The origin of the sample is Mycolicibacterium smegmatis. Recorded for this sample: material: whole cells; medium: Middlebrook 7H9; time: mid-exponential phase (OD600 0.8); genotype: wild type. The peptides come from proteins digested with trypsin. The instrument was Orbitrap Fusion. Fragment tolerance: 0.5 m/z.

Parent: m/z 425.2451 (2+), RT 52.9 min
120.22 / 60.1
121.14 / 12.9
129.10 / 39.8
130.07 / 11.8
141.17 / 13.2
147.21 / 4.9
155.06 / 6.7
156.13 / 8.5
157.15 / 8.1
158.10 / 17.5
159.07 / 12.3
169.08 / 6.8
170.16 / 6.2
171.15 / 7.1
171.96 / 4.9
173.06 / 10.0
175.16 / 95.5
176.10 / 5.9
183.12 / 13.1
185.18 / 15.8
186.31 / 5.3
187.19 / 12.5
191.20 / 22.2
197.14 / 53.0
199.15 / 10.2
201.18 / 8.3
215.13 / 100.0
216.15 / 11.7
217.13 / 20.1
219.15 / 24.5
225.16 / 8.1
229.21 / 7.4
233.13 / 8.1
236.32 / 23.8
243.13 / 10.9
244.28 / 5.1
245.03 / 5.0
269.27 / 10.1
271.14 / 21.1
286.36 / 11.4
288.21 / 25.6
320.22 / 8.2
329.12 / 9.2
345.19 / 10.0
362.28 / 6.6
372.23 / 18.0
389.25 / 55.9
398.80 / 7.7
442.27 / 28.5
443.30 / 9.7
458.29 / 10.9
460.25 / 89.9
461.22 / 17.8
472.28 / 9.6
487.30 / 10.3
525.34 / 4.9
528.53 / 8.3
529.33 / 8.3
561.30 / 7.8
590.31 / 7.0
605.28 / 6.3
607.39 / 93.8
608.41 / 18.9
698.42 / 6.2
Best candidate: ELFATLR, firm
Monoisotopic mass: 848.4756 Da
Explained intensity: 55%
Bond coverage: 5 of 6
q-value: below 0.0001
Organism: Mycolicibacterium smegmatis
Stretches of unproven order: E1-L2
Fragment matches:
120.22	immonium F
158.10	y(1)-NH3
175.16	y(1)
215.13	a(2)
225.16	b(2)-H2O
243.13	b(2)
271.14	y(2)-NH3
288.21	y(2)
362.28	a(3)
372.23	b(3)-H2O or y(3)-NH3
389.25	y(3)
442.27	y(4)-H2O
443.30	y(4)-H2O 13C
460.25	y(4)
590.31	y(5)-NH3
607.39	y(5)
608.41	y(5) 13C